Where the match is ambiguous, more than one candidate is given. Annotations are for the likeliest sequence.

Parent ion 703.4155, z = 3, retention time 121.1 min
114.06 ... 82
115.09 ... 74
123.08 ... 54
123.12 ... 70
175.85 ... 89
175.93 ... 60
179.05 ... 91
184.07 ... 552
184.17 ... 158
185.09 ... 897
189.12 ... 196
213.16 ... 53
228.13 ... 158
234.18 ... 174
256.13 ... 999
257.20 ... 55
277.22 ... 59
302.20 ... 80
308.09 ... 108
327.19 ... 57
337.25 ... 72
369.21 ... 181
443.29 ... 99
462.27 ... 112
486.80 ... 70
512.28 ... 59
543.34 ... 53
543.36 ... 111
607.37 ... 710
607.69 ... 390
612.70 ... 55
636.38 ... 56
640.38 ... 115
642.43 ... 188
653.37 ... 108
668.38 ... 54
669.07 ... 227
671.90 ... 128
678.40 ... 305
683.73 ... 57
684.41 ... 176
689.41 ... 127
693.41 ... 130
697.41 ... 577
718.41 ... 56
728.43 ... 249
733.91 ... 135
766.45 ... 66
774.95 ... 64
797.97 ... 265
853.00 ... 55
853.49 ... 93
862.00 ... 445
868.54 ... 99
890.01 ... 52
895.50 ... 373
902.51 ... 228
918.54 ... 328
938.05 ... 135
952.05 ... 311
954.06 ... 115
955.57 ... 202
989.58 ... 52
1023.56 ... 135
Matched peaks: y2 +LG 189.12, y5 +VRV 543.36, y6 +V 642.43, y8(2+) +SR 443.29, y9(2+) +S 486.80, y10(2+) +L 543.34, y11(2+) +Q 607.37, y12(2+) +E 671.90, y13(2+) +I 728.43, b1 +[Acetyl]-A 114.06, b2 +A 185.09, b3 +A 256.13, b4 +L 369.21, b6 +QR 653.37, b6(2+) 327.19, b7 +I 766.45, b8 +E 895.50, b9 +Q 1023.56, b9(2+) 512.28, b13(2+) 733.91, y8-NH3 868.54, y9-NH3 955.57, y14-NH3(2+) 797.97, y15-NH3(2+) 862.00, y16-NH3(2+) 918.54, y17-NH3(2+) 954.06, y18-NH3(2+) 989.58, b16-NH3(2+) 902.51, b17-NH3(2+) 952.05, a3 228.13, precursor-H2O(3+) 697.41, int VL 213.16
First choice: [Acetyl]-AAALQRIEQLSSRVVRVLG
How sure: 99%
Calculated monoisotopic mass: 2107.2226 Da
Precursor mass error: +1.0 ppm
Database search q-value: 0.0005
From protein: Endoribonuclease LACTB2 (Lactb2, Q99KR3)
Residues: 2-20
Species: Mus musculus

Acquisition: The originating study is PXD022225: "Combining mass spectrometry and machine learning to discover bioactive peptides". Species of origin: Mus musculus. The sample: material: liver; strain: C57BL/KS; genotype: Lepr db/+; health: lean control; time: age 15 weeks. No protease digestion was performed before the peptides were measured. Fragmentation by HCD.